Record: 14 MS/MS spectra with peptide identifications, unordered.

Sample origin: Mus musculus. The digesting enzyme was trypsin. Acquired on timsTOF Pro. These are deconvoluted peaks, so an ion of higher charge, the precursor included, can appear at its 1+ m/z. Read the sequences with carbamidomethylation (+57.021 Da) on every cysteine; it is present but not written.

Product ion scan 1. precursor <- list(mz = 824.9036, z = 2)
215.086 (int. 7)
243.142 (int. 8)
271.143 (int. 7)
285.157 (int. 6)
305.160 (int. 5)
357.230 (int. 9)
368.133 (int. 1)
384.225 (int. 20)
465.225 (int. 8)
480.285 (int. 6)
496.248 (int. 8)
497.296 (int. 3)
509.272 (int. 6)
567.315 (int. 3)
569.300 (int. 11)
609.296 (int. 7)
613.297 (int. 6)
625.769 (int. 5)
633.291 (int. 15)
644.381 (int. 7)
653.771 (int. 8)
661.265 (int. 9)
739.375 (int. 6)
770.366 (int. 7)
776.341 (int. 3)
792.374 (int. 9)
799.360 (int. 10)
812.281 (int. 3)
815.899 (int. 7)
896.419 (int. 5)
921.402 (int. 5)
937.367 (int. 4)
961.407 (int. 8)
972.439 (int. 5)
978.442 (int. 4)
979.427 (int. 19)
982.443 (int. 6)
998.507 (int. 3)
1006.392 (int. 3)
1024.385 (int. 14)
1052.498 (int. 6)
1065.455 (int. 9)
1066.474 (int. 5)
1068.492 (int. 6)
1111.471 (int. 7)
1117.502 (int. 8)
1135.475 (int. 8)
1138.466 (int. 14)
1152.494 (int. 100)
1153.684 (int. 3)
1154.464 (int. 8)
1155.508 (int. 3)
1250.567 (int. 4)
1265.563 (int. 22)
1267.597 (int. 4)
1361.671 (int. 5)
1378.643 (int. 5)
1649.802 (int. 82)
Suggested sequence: GNVLLSSGEACREEK (very high, 99%)
Chemical formula: C66H113N21O26S
Explained intensity: 41%
From protein: N-alpha-acetyltransferase 10 (Naa10, Q9QY36)
Assignments: 243.142 a3, 271.143 b3, 384.225 b4, 480.285 b5-NH3, 567.315 b6-NH3, 633.291 y11(2+), 739.375 y13(2+), 792.374 y6, 815.899 precursor-H2O(2+), 921.402 y7, 961.407 y8-NH3, 978.442 y8, 1065.455 y9, 1135.475 y10-NH3, 1152.494 y10, 1265.563 y11, 1378.643 y12

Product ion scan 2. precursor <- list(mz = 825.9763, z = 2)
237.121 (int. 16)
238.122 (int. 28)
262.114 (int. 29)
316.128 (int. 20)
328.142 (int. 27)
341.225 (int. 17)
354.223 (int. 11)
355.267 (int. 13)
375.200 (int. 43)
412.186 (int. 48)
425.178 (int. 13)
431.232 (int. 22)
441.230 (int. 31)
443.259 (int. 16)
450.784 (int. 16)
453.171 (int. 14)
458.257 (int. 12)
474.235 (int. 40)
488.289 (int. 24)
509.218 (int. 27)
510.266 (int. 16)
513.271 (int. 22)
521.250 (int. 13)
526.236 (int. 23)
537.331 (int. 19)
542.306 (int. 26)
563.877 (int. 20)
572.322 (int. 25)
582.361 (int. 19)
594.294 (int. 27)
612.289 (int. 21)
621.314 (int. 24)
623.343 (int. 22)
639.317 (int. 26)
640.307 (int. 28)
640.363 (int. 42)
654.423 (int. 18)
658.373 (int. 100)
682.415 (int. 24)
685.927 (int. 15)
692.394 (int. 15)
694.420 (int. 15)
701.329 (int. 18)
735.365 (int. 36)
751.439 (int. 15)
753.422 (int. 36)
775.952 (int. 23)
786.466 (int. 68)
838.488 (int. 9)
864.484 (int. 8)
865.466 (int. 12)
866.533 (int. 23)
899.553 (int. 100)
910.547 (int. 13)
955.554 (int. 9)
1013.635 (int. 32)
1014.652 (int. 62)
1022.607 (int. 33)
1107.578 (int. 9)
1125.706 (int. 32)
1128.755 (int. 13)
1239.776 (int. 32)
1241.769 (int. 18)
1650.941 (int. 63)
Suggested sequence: TYFNILIKPETLAK (high, 90%)
Chemical formula: C79H127N17O21
Explained intensity: 44%
From protein: Nardilysin (Nrdc, Q8BHG1)
Assignments: 237.121 a2, 355.267 int LIK, 375.200 int FNI, 412.186 b3, 425.178 int YFN, 441.230 int PETL, 488.289 b8-H2O(2+), 526.236 b4, 621.314 b5-H2O, 639.317 b5, 640.363 y6-H2O, 658.373 y6, 735.365 b6-NH3, 786.466 y7, 865.466 b7, 899.553 y8, 1125.706 y10, 1239.776 y11, 1650.941 precursor

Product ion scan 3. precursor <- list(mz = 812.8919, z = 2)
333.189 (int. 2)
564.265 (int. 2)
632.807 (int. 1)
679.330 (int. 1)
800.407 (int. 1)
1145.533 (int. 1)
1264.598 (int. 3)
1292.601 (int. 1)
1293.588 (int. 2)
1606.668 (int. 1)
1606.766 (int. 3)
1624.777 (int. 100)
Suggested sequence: IIRECQEESFWK (high, 90%)
Chemical formula: C72H109N19O22S
Explained intensity: 93%
From protein: OCIA domain-containing protein 2 (Ociad2, Q9D8W7)
Assignments: 333.189 y2, 564.265 b9-H2O(2+), 800.407 b6, 1145.533 b9, 1264.598 a10, 1292.601 b10, 1624.777 precursor

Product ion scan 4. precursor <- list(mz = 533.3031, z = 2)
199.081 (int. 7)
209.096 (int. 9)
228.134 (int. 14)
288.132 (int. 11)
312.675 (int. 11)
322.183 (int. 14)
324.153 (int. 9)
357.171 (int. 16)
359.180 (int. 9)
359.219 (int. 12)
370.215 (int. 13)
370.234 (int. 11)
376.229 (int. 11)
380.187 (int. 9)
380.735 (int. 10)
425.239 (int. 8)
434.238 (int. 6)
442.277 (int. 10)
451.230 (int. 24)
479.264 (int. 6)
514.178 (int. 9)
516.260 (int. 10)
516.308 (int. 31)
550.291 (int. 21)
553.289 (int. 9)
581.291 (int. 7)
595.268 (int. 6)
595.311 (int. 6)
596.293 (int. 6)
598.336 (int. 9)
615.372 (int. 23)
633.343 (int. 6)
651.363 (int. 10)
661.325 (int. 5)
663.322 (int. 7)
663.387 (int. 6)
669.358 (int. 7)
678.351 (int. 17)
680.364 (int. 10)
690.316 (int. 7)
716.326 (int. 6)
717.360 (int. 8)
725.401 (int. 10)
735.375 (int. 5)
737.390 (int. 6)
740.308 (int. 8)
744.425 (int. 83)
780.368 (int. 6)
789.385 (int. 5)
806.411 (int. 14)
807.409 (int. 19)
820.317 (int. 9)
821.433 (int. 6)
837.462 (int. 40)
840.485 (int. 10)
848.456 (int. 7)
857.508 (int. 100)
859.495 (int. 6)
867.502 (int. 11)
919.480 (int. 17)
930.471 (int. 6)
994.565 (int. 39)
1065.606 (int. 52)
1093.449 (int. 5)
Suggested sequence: AHLDILVER (high, 95%)
Chemical formula: C47H80N14O14
Explained intensity: 39%
From protein: H2-O alpha (H2-Oa, Q9QWV1)
Assignments: 322.183 b3, 516.308 y4, 550.291 b5, 663.387 b6, 744.425 y6, 840.485 y7-NH3, 857.508 y7, 994.565 y8, 1065.606 precursor

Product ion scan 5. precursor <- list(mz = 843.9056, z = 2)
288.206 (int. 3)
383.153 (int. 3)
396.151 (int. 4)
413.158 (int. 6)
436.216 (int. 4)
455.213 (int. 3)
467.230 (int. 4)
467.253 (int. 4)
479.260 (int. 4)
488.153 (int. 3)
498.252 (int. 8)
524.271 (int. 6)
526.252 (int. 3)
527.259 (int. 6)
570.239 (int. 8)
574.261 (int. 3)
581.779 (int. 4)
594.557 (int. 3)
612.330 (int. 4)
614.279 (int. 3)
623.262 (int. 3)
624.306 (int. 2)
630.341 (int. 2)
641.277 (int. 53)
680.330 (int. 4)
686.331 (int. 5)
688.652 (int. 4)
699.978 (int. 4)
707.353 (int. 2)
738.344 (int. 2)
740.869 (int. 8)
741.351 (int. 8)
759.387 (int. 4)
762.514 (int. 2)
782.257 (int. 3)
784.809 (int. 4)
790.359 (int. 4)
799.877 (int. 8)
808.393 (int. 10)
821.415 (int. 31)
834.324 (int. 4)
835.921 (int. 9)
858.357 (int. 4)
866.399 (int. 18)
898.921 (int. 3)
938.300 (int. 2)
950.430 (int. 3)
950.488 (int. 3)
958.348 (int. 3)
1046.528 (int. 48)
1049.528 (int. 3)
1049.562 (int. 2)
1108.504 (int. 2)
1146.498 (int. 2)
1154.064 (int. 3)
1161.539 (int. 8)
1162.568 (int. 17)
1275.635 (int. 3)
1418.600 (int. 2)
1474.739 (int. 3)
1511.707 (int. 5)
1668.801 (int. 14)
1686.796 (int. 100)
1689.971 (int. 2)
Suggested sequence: APEDIDPQPGSYEIR (high, 90%)
Chemical formula: C73H111N19O27
Explained intensity: 59%
From protein: Heme-binding protein 2 (Hebp2, Q9WU63)
Assignments: 288.206 y2, 455.213 int PEDI, 526.252 b5, 570.239 int PEDID, 623.262 b6-H2O, 641.277 b6, 686.331 y12-H2O(2+), 738.344 b7, 799.877 y14-NH3(2+), 808.393 y14(2+), 821.415 y7, 866.399 b8, 1046.528 y9, 1161.539 y10, 1686.796 precursor

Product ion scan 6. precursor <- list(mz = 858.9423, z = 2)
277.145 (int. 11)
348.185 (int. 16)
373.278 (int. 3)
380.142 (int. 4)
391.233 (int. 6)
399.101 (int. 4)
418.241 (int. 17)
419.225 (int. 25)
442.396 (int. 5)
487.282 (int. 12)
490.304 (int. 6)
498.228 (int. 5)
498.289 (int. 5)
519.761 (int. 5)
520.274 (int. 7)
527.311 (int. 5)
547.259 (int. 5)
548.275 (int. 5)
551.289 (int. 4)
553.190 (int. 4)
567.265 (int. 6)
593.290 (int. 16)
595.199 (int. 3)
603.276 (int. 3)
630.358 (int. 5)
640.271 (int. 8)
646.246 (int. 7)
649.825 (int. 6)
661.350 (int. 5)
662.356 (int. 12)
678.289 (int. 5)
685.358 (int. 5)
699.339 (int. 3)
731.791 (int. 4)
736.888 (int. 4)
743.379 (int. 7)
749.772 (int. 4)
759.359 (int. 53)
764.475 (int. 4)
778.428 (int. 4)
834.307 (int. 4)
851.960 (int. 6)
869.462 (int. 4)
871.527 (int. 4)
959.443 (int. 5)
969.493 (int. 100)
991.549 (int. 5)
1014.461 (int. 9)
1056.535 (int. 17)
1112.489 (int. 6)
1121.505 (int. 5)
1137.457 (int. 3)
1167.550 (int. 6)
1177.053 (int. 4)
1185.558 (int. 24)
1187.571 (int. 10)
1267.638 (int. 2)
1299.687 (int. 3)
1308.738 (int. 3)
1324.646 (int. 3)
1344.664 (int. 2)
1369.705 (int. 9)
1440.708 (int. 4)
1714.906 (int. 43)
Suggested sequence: YLAALESPIPEDKDR (very high, 99%)
Chemical formula: C76H121N19O26
Explained intensity: 53%
From protein: EF-hand domain-containing protein 1 (Efhc1, Q9D9T8)
Assignments: 348.185 b3, 391.233 a4, 418.241 y3, 419.225 b4, 519.761 y9-H2O(2+), 593.290 y10(2+), 649.825 y11(2+), 661.350 b6, 685.358 y12(2+), 759.359 y6, 969.493 y8, 1056.535 y9, 1167.550 y10-H2O, 1185.558 y10, 1369.705 y12, 1440.708 y13

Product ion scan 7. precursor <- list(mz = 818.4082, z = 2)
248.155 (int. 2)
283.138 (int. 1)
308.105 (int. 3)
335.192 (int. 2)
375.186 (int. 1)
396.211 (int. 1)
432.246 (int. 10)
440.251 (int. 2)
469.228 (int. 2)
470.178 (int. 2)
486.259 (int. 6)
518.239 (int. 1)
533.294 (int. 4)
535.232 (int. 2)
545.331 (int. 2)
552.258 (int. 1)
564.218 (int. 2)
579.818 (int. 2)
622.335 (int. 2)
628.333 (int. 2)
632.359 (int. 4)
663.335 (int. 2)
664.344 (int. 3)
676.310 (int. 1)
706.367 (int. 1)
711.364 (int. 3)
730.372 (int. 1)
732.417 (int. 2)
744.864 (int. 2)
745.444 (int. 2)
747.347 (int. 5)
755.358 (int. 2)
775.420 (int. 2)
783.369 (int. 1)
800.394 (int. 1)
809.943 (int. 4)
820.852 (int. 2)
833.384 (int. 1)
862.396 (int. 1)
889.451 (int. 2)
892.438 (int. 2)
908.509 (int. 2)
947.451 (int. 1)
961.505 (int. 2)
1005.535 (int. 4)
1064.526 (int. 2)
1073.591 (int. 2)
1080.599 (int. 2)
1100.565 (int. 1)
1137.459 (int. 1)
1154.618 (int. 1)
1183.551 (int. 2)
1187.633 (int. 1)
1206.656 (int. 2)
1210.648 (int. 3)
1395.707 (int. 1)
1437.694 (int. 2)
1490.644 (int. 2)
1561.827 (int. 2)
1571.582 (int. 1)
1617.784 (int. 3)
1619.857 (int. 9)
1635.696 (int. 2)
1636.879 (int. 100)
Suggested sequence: FYDHLANLEGSLEK (high, 90%)
Chemical formula: C74H110N18O24
Explained intensity: 10%
From protein: NFX1-type zinc finger-containing protein 1 (Znfx1, Q8R151)
Assignments: 533.294 y5, 552.258 b9(2+), 663.335 y12(2+), 676.310 b5, 744.864 y13(2+), 747.347 b6, 775.420 y7, 889.451 y8, 1073.591 y10, 1210.648 y11

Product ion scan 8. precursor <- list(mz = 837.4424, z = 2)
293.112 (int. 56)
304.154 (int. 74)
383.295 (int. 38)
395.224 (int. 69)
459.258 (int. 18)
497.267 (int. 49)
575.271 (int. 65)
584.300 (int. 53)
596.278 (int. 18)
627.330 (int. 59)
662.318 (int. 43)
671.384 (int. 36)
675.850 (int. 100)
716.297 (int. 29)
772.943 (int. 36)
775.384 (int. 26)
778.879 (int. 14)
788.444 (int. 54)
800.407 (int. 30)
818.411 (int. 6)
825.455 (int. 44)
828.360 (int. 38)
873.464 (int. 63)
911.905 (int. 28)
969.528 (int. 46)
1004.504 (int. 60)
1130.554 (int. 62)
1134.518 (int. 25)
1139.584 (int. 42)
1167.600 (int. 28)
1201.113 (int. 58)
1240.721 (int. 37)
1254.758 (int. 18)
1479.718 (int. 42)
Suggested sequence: (-17.03)-QLVAIYEVLKDDER (high, 90%)
Chemical formula: C75H120N18O25
Explained intensity: 25%
From protein: DnaJ homolog subfamily C member 1 (Dnajc1, Q61712)
Assignments: 395.224 b4, 575.271 y9-NH3(2+), 662.318 y5, 671.384 b6, 675.850 y11(2+), 775.384 y6, 800.407 b7

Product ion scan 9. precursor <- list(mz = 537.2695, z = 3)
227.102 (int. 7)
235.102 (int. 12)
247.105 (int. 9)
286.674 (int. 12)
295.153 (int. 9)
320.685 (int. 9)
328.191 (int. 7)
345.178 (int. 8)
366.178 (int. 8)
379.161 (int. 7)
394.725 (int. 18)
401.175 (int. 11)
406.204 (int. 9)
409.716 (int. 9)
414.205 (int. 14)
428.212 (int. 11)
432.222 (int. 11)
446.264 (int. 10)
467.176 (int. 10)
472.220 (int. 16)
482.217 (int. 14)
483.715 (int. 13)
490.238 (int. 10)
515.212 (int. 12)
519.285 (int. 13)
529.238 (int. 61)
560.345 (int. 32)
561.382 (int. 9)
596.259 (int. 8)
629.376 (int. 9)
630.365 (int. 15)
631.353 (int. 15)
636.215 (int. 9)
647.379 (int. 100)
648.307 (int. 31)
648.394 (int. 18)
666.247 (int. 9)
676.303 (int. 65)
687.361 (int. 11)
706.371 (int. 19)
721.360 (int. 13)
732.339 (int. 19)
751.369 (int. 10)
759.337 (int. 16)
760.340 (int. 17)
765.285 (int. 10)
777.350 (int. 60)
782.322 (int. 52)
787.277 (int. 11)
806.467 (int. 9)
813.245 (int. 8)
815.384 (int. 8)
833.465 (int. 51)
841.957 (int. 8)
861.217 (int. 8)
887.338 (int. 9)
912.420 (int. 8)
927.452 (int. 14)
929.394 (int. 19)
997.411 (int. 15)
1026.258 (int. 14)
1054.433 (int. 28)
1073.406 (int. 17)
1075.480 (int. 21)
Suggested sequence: REDAGFTWSSLRGK (high, 90%)
Chemical formula: C70H108N22O22
Explained intensity: 44%
From protein: Lactotransferrin (Ltf, P08071)
Assignments: 401.175 b3, 472.220 b4, 482.217 b8(2+), 529.238 b5, 560.345 y5, 629.376 y6-H2O, 630.365 y6-NH3, 647.379 y6, 648.307 a6, 676.303 b6, 759.337 b7-H2O, 760.340 b7-NH3, 777.350 b7, 833.465 y7

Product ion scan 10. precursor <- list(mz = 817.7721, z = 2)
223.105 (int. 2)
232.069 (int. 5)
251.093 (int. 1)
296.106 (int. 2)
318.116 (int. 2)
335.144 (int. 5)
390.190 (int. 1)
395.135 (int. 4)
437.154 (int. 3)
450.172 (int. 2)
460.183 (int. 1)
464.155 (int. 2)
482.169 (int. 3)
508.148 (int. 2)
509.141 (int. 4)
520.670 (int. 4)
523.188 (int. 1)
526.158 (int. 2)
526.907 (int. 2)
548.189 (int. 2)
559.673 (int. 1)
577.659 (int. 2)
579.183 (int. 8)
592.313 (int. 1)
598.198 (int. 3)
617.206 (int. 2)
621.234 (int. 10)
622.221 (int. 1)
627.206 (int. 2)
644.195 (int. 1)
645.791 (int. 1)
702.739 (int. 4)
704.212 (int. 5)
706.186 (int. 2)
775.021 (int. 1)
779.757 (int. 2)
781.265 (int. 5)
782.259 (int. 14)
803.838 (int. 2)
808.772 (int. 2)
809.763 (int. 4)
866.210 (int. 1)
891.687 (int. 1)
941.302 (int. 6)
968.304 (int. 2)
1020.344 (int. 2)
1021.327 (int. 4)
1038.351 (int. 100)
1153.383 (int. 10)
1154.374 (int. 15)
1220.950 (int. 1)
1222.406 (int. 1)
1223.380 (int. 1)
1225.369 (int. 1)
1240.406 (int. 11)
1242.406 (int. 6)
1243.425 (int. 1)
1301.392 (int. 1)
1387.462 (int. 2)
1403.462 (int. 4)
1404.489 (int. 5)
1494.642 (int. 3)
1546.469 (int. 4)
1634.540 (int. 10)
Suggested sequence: ACYSDPCCGNDCR (very high, 99%)
Chemical formula: C60H91N21O25S4
Explained intensity: 70%
Assignments: 232.069 b2, 318.116 y2-NH3, 335.144 y2, 395.135 b3, 450.172 y3, 464.155 b4-H2O, 482.169 b4, 526.158 int CYSD, 579.183 b5-H2O, 621.234 y5, 704.212 int PCCGND, 781.265 y6, 782.259 y12(2+), 808.772 precursor-H2O(2+), 941.302 y7, 1020.344 y8-H2O, 1021.327 y8-NH3, 1038.351 y8, 1153.383 y9, 1222.406 y10-H2O, 1223.380 y10-NH3, 1240.406 y10, 1403.462 y11, 1546.469 y12-NH3, 1634.540 precursor

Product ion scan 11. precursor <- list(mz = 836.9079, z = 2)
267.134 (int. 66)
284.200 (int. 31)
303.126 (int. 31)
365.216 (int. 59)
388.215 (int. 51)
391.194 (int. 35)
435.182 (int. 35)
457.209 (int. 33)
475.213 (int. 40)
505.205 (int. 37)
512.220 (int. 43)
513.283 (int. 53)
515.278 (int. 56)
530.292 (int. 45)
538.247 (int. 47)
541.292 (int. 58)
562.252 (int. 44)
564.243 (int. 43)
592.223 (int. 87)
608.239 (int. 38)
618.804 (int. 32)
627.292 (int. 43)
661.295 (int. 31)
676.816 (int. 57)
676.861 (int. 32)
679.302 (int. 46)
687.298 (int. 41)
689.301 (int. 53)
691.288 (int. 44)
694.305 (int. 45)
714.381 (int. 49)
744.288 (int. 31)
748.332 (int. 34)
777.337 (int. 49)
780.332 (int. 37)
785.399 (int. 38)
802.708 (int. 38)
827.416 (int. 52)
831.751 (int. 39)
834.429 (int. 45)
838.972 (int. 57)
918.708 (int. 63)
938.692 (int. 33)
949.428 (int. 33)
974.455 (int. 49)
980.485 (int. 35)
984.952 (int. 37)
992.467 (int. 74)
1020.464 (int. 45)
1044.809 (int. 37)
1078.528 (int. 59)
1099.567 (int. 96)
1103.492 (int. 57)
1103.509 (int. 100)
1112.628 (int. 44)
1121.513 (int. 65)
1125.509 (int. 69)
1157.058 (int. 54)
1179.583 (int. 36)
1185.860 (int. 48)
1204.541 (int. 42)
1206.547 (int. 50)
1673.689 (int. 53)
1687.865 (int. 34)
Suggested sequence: VSVPFPDSYEIATTF (high, 90%)
Chemical formula: C79H113N15O25
Explained intensity: 17%
From protein: Adipocyte-related X-chromosome expressed sequence 1 (Arxes1, C0HK79)
Assignments: 267.134 y2, 365.216 b4-H2O, 530.292 b5, 974.455 b9-H2O, 992.467 b9, 1103.509 b10-H2O, 1121.513 b10, 1125.509 y10-H2O

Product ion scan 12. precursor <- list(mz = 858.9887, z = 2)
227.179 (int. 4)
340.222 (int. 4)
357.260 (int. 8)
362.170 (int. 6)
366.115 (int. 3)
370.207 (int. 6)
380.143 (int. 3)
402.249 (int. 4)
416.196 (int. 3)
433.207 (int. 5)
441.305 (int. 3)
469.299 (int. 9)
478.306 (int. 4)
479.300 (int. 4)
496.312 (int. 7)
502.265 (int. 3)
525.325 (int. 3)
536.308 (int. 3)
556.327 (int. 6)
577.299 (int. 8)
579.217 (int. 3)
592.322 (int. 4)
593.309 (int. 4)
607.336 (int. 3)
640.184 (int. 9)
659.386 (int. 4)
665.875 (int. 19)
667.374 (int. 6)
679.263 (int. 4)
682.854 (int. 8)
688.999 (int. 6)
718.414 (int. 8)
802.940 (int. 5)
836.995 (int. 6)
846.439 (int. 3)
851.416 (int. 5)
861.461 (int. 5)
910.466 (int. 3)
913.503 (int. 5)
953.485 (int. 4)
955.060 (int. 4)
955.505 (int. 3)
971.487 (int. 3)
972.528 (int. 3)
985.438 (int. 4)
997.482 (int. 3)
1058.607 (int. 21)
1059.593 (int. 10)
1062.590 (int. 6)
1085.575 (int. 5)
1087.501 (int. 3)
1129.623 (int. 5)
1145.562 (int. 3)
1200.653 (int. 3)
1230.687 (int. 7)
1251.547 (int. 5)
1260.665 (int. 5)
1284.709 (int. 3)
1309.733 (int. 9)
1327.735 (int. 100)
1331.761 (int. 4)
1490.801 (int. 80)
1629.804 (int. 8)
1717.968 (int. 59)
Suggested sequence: IIYPTAPSRPYTPLK (high, 90%)
Chemical formula: C82H129N19O21
Explained intensity: 46%
From protein: Lysophospholipase-like protein 1 (Lyplal1, Q3UFF7)
Assignments: 227.179 b2, 340.222 y3-NH3, 362.170 int YPT, 433.207 int YPTA, 556.327 y10-H2O(2+), 607.336 y11-NH3(2+), 659.386 b6, 718.414 y6, 1058.607 y9, 1129.623 y10, 1230.687 y11, 1309.733 y12-H2O, 1327.735 y12, 1490.801 y13

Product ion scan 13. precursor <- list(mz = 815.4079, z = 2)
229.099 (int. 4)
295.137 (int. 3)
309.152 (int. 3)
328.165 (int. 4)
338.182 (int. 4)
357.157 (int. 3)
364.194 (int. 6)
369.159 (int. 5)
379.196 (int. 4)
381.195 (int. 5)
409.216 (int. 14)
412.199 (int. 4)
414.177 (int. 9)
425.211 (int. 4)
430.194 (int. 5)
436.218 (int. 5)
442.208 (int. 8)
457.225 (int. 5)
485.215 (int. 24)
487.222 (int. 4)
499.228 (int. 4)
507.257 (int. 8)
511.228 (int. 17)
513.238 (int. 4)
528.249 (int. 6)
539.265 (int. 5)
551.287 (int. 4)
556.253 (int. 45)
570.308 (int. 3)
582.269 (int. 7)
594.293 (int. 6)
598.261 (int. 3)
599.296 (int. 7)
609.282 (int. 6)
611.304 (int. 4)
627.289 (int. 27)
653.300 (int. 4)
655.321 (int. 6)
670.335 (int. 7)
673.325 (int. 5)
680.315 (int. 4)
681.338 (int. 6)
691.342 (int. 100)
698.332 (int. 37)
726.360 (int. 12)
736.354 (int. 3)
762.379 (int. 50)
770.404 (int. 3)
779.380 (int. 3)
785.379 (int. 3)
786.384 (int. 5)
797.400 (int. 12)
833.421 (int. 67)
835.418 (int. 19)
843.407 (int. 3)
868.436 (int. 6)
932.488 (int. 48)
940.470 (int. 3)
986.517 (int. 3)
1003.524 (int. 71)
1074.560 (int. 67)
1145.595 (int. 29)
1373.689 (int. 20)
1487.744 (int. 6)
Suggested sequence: AAGGPMAAAVAAPSAGMTK (very high, 99%)
Chemical formula: C68H116N20O22S2
Explained intensity: 78%
From protein: Golgi-associated RAB2B interactor protein 3 (Garin3, Q5STT6)
Assignments: 229.099 int PM, 357.157 int GPMA, 379.196 y3, 436.218 y4, 442.208 int PMAAA, 457.225 a6, 485.215 b6, 507.257 y5, 556.253 b7, 594.293 y6, 599.296 a8, 609.282 b8-H2O, 627.289 b8, 670.335 a9, 673.325 y7-H2O, 680.315 b9-H2O, 691.342 y7, 698.332 b9, 762.379 y8, 779.380 b10-H2O, 797.400 b10, 833.421 y9, 868.436 b11, 932.488 y10, 1003.524 y11, 1074.560 y12, 1145.595 y13, 1373.689 y15, 1487.744 y17

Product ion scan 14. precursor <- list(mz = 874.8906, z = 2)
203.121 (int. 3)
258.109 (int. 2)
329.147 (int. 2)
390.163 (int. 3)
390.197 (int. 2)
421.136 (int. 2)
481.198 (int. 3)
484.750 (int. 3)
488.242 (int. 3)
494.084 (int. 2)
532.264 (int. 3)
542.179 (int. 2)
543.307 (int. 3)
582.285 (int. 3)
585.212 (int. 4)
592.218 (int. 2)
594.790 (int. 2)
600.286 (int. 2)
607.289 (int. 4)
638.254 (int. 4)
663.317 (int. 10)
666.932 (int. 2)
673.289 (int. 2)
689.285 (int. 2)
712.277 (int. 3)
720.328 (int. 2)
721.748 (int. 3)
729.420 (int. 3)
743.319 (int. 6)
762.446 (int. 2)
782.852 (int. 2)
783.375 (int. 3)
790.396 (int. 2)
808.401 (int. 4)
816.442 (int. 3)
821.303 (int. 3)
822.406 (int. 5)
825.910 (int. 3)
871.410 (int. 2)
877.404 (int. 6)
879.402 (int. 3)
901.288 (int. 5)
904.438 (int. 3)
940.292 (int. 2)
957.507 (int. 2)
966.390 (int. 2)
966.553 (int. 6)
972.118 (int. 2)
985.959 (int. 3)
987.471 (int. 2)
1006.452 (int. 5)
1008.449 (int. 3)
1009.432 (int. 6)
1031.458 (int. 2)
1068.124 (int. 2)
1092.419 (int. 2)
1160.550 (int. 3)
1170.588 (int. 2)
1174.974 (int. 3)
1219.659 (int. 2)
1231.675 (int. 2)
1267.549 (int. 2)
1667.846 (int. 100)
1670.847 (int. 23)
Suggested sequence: ADAEENLEDVMEEVR (high, 90%)
Chemical formula: C70H113N19O31S
Explained intensity: 11%
From protein: G-protein coupled receptor-associated protein LMBRD2 (Lmbrd2, Q8C561)
Assignments: 258.109 b3, 532.264 y4, 663.317 y5, 673.289 y11-NH3(2+), 743.319 b7, 877.404 y7, 1006.452 y8